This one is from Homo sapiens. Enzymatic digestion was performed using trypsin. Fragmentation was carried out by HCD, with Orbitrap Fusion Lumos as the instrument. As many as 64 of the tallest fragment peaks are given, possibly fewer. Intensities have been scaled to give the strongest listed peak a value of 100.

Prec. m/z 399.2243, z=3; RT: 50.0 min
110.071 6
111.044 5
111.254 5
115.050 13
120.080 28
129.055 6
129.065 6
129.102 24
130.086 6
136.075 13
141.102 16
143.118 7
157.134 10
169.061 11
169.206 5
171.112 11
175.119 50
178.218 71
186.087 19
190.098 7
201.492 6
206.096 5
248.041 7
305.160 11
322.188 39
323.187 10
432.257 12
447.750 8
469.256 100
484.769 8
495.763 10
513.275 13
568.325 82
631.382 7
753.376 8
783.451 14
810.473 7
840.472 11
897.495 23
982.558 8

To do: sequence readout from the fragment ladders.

Neutral mass 1194.651 Da (precursor m/z 399.2243, 3+).

Reading from the C-terminal end, the y series starts at water plus a proton (19.018):
y1 175.119: +156.101 = R
y2 322.188: +147.069 = F
y3 469.256: +147.068 = F
y4 568.325: +99.069 = V
y 810.473: +242.148 = possibly K + N
y 897.495: +87.022 = S
What is left from the last y ion to MH+: 298.16 = a stretch of undetermined residues

The steps fix [298.16]S[242.148]VFFR, where a mass stands for residues that they leave open.

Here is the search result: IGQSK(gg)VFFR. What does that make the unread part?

IGQ accounts for the 298.16 gap (calc. 298.164).
K(gg) accounts for the 242.148 gap (calc. 242.138).
The whole peptide comes to 1194.651 Da, against 1194.651 measured.

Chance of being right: 99%
Fragment ions: 120.080 [imm F] | 143.118 [a2] | 171.112 [b2] | 175.119 [y1] | 186.087 [GQ internal] | 305.160 [y2-NH3] | 322.188 [y2] | 469.256 [y3] | 513.275 [y7++] | 568.325 [y4] | 810.473 [y5] | 897.495 [y6]